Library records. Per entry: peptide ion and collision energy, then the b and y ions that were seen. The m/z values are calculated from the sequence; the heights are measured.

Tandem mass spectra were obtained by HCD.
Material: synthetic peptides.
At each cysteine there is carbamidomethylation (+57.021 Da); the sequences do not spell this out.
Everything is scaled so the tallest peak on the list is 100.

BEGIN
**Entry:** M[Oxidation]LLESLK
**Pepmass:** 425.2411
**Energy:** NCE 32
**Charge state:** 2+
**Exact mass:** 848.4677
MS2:
147.113[49] [y1]
260.197[15] [y2]
261.127[19] [b2]
295.181[2] [y5(2+)]
347.229[45] [y3]
374.211[12] [b3]
476.271[48] [y4]
589.356[100] [y5]
702.440[29] [y6]
END

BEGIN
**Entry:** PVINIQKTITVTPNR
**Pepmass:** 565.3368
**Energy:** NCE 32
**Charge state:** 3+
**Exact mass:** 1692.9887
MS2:
175.119[17] [y1]
193.611[2] [y3(2+)]
197.128[85] [b2]
244.135[3] [y4(2+)]
289.162[2] [y2]
310.213[16] [b3]
344.193[4] [y6(2+)]
386.215[39] [y3]
397.250[2] [b7(2+)]
424.255[26] [b4]
447.774[18] [b8(2+)]
487.262[50] [y4]
504.316[2] [b9(2+)]
515.306[7] [y9(2+)]
537.340[16] [b5]
554.840[2] [b10(2+)]
579.336[7] [y10(2+)]
586.331[45] [y5]
635.878[9] [y11(2+)]
665.398[12] [b6]
687.378[100] [y6]
692.899[27] [y12(2+)]
749.441[54] [y13(2+)]
793.493[7] [b7]
798.975[14] [y14(2+)]
800.462[35] [y7]
894.541[7] [b8]
901.510[39] [y8]
1029.605[14] [y9]
1157.664[6] [y10]
1270.748[2] [y11]
END

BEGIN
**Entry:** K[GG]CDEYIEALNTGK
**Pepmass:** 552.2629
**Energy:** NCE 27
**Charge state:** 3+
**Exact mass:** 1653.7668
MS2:
147.113[2] [y1]
204.134[4] [y2]
266.658[1] [y5(2+)]
302.177[1] [y6(2+)]
305.182[9] [y3]
403.176[2] [b2]
405.658[2] [b5(2+)]
419.225[19] [y4]
423.240[4] [y8(2+)]
462.200[2] [b6(2+)]
518.203[2] [b3]
526.721[4] [b7(2+)]
532.309[25] [y5]
562.240[2] [b8(2+)]
603.346[50] [y6]
647.245[24] [b4]
732.389[84] [y7]
810.309[100] [b5]
845.473[11] [y8]
923.393[22] [b6]
1052.435[4] [b7]
1123.472[3] [b8]
END

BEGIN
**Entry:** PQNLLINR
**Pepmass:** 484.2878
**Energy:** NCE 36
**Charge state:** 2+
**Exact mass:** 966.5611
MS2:
175.119[22] [y1]
226.119[42] [b2]
289.162[16] [y2]
340.162[21] [b3]
402.246[29] [y3]
453.246[7] [b4]
515.330[39] [y4]
566.330[2] [b5]
628.414[30] [y5]
742.457[100] [y6]
870.516[50] [y7]
END

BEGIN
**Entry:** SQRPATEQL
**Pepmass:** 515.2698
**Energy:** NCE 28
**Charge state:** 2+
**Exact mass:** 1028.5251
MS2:
132.102[17] [y1]
216.098[12] [b2]
260.160[15] [y2]
321.172[6] [b6(2+)]
372.199[43] [b3]
385.693[26] [b7(2+)]
389.203[2] [y3]
449.723[32] [b8(2+)]
469.252[1] [b4]
490.251[1] [y4]
540.289[24] [b5]
641.337[48] [b6]
658.341[12] [y6]
770.379[100] [b7]
814.442[10] [y7]
898.438[41] [b8]
END

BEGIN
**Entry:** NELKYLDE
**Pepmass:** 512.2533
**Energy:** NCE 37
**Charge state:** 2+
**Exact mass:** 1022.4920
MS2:
148.060[100] [y1]
244.093[65] [b2]
263.087[71] [y2]
357.177[26] [b3]
381.213[15] [b6(2+)]
539.235[12] [y4]
648.335[13] [b5]
667.330[50] [y5]
780.414[41] [y6]
909.456[39] [y7]
END

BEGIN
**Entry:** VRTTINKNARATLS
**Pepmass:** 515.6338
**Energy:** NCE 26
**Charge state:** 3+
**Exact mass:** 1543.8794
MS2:
106.050[54] [y1]
219.134[16] [y2]
256.177[4] [b2]
343.203[9] [b6(2+)]
366.704[9] [y7(2+)]
407.251[12] [b7(2+)]
430.751[27] [y8(2+)]
458.272[23] [b4]
464.272[25] [b8(2+)]
487.773[23] [y9(2+)]
499.791[9] [b9(2+)]
547.320[11] [y5]
571.356[52] [b5]
577.841[7] [b10(2+)]
613.360[7] [b11(2+)]
618.357[32] [y6]
645.362[5] [y12(2+)]
663.884[48] [b12(2+)]
685.399[41] [b6]
720.426[100] [b13(2+)]
732.400[70] [y7]
813.494[12] [b7]
860.495[9] [y8]
974.538[4] [y9]
END